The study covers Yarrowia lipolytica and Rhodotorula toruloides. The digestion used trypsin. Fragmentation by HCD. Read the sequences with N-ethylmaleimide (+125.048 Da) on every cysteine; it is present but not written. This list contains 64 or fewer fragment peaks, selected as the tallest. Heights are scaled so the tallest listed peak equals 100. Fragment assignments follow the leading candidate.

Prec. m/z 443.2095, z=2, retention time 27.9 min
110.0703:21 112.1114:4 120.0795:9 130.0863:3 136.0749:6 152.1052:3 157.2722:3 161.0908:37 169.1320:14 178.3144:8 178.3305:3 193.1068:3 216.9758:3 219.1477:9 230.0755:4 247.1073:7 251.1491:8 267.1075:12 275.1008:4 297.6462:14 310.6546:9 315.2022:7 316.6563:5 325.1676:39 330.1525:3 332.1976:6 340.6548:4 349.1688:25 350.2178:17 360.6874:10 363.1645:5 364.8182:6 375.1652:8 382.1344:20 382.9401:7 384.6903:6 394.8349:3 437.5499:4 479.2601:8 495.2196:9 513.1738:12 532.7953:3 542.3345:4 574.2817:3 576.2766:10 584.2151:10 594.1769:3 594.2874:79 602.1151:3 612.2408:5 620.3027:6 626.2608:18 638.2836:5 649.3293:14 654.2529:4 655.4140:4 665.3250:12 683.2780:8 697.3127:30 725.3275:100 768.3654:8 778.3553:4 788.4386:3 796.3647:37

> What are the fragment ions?
y2 +AA = 161.09, b3 +VLH = 350.22, b4 +E = 479.26, b5 +D = 594.29, b5++ = 297.65, b6 +M = 725.33, b6++ = 363.16, b7 +A = 796.36, b5-H2O = 576.28, b7-H2O = 778.36, a7 = 768.37, LH internal = 251.15, HE internal = 267.11, HED internal = 382.13, LHED internal = 495.22, HEDM internal = 513.17, imm(H) = 110.07

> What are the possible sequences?
1) VLHEDMAA 0.90

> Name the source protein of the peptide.
BY PROTMAP: gi|647398297|emb|CDR42071.1| RHTO0S06e09450g1_1 [Rhodosporidium toruloides] (FGENESH: predicted gene_3.560, A0A0K3CBI4, Rhodotorula toruloides), residues 296 to 303; it is shared, with other genes numbering 3.